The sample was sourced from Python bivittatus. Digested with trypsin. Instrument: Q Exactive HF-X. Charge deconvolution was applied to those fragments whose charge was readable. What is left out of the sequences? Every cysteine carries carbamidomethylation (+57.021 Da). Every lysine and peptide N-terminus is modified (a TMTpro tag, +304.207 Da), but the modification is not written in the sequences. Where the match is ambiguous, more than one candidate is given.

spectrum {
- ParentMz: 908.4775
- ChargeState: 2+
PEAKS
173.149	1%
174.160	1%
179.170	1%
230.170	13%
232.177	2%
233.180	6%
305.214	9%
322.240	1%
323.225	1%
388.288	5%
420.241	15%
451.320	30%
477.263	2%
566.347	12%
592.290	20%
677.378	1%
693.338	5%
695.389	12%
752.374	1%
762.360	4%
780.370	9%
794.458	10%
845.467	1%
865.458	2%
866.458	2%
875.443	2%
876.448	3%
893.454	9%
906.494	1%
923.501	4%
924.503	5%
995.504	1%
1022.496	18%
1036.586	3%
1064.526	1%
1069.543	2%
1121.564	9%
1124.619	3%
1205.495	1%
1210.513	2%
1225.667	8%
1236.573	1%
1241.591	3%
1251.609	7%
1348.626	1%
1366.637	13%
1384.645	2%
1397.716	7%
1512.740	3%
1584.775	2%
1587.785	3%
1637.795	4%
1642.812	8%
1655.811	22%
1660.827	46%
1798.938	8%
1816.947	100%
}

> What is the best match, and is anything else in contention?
{"DGDTSIEVEDK": "firm, 99%"}

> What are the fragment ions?
- y1, 451.320
- y2, 566.347
- y3, 695.389
- y4, 794.458
- y5, 923.501
- y6, 1036.586
- b1, 420.241
- b2, 477.263
- b3, 592.290
- b4, 693.338
- b5, 780.370
- b6, 893.454
- b7, 1022.496
- b8, 1121.564
- y3-H2O, 677.378
- b5-H2O, 762.360
- b6-H2O, 875.443
- a5, 752.374
- a6, 865.458
- intact tag, 305.214